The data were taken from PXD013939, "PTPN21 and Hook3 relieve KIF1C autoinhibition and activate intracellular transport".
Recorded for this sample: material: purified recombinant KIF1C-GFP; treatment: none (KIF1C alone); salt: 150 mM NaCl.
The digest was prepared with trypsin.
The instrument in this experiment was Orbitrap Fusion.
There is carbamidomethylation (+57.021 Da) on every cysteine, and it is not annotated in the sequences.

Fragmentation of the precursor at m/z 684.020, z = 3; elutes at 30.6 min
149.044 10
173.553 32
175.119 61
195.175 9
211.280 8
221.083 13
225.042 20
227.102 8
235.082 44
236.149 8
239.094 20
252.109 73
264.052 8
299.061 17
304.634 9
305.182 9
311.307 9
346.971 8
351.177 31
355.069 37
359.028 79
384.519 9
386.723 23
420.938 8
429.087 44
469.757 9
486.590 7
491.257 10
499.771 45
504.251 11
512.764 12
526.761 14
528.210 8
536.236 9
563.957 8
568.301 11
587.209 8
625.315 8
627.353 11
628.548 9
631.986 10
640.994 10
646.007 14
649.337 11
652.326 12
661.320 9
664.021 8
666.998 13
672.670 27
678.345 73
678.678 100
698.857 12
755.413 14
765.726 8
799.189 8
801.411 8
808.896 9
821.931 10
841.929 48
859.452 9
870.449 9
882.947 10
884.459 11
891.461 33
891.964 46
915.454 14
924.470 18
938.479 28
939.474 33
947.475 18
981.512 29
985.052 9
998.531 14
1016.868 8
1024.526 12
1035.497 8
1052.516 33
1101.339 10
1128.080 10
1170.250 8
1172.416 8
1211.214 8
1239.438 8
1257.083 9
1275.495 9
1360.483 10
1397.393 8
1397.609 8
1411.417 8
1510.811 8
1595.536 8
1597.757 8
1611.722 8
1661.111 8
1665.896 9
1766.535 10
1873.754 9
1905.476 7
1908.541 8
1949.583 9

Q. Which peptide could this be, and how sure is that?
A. NHVFRFNHPEQARLER
Probability correct: 99%

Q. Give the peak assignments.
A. 175.119 [y(1)] | 235.082 [b(2)-NH3] | 252.109 [b(2)] | 351.177 [b(3)] | 386.723 [y(6)²⁺] | 491.257 [y(8)-NH3²⁺] | 499.771 [y(8)²⁺] | 526.761 [b(8)²⁺] | 568.301 [y(9)²⁺] | 627.353 [y(5)-NH3] | 646.007 [y(15)³⁺] | 678.345 [precursor-NH3³⁺] | 678.678 [precursor-NH3³⁺ iso1] | 698.857 [y(11)²⁺] | 755.413 [y(6)-NH3] | 801.411 [b(6)] | 808.896 [b(13)-NH3²⁺] | 841.929 [y(13)-NH3²⁺] | 884.459 [y(7)-NH3] | 891.461 [y(14)-NH3²⁺] | 891.964 [y(14)-NH3²⁺ iso1] | 915.454 [b(7)] | 981.512 [y(8)-NH3] | 998.531 [y(8)] | 1024.526 [a(8)] | 1035.497 [b(8)-NH3] | 1052.516 [b(8)]